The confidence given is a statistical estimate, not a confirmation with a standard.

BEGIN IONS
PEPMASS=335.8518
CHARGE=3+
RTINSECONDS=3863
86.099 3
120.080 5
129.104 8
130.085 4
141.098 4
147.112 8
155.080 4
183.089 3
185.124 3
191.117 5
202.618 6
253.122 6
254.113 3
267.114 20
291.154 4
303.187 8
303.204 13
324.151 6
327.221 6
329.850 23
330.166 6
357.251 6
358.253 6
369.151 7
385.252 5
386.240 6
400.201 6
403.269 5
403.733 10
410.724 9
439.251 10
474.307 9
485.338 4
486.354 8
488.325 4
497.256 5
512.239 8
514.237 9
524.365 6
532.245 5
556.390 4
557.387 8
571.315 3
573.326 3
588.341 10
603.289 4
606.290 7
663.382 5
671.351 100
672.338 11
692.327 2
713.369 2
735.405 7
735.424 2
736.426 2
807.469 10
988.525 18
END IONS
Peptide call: QAAFNAQKK
Probability: 99%
Also possible: n/a
Precursor error: -6.7 ppm; Bonds covered: 7 of 8; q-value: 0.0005; Protein: Hydroxyethylthiazole kinase (thiM, O25516); Protein positions: 217-225; Order not fixed by the main ion series: Q7-K8
Interpreted peaks: 120.080 = immonium F, 129.104 = y1-H2O, 130.085 = y1-NH3, 147.112 = y1, 254.113 = b3-NH3, 329.850 = precursor-H2O^3, 386.240 = y3-NH3, 400.201 = b4-H2O, 403.269 = y3, 403.733 = y7^2, 439.251 = y8^2, 474.307 = y4, 514.237 = b5-H2O, 532.245 = b5, 571.315 = y5-NH3, 588.341 = y5, 603.289 = b6, 735.424 = y6

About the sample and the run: Conditions of this sample: organism: Helicobacter pylori. Proteins were digested with trypsin.